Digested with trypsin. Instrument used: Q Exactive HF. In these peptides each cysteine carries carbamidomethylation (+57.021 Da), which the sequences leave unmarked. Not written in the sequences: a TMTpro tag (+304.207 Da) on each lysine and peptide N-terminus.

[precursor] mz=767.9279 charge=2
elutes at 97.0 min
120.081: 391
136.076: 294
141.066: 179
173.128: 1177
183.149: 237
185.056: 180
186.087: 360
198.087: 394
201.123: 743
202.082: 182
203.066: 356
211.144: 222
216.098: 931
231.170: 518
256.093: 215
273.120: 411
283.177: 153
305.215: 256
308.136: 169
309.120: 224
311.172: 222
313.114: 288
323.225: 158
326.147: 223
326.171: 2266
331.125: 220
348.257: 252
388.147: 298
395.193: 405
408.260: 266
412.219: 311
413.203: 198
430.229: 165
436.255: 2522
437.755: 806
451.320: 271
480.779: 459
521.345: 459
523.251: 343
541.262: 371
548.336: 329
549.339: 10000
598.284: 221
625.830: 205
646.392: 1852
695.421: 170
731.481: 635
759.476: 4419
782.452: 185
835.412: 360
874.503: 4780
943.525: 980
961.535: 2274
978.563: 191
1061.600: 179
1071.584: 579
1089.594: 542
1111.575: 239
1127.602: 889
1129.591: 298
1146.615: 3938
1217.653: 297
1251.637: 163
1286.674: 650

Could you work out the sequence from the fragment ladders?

The precursor appears at m/z 767.9279 with charge 2+; its neutral mass is 1533.841 Da.

b series, read from the N-terminus, starting from a proton (1.007):
b1 436.255: +435.248 = M with the terminal +304.21
b2 549.339: +113.084 = L/I
b3 646.392: +97.053 = P
b4 759.476: +113.084 = L/I
b5 874.503: +115.027 = D
b6 961.535: +87.032 = S
b7 1089.594: +128.059 = Q
b8 1146.615: +57.021 = G
b9 1217.653: +71.038 = A
Whole peptide (MH+, less water) minus the last b ion: 299.18 = an unassigned stretch

Together the steps give MLPLDSQGA[299.18], with each open stretch written as its mass. Leu and Ile weigh the same, so both are written L.

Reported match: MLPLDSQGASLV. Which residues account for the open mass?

SLV weighs 299.185, for the gap of 299.18.
Its calculated mass is 1533.840 Da, and the precursor gives 1533.841.

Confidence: almost certain, 99%
What each peak is: b2 (549.339) | b5 (874.503) | b4 (759.476) | b8 (1146.615) | b1 (436.255) | b6 (961.535) | internal PLD (326.171) | b3 (646.392) | internal SL-CO (173.128) | b6-H2O (943.525) | internal SQ (216.098) | internal SL (201.123) | b10-H2O (1286.674) | a4 (731.481) | b7-H2O (1071.584) | b7 (1089.594) | y2 (231.170) | a2 (521.345) | internal SQG (273.120) | internal SQ-H2O (198.087) | internal PLDSQ (541.262) | internal QG (186.087) | internal DS (203.066) | b8-NH3 (1129.591) | internal DSQG (388.147) | b9 (1217.653) | internal DSQ-H2O (313.114) | a1 (408.260) | tag ion (305.215) | internal LP-CO (183.149) | internal LP (211.144) | internal PLDSQG (598.284) | internal DSQ (331.125) | internal PLDS (413.203) | internal DS-H2O (185.056) | a7 (1061.600)